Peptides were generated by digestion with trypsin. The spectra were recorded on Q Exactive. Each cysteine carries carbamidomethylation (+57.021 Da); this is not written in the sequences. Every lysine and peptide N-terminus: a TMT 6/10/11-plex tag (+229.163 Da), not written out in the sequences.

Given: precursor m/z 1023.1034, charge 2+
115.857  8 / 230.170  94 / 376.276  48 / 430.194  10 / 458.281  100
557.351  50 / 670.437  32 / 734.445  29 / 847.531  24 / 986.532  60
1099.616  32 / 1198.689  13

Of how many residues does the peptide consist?
Its length is 14 residues.

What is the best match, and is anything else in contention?
1. LDVLSNDLVINMIK - confident, 99%

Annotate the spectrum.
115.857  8 n/a / 230.170  94 tag ion / 376.276  48 y1 / 430.194  10 internal LSND / 458.281  100 b2
557.351  50 b3 / 670.437  32 b4 / 734.445  29 y4 / 847.531  24 y5 / 986.532  60 b7
1099.616  32 b8 / 1198.689  13 b9

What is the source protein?
Fructose-1,6-bisphosphatase 1 (fbp1b, Q7T337), residues 74 to 87.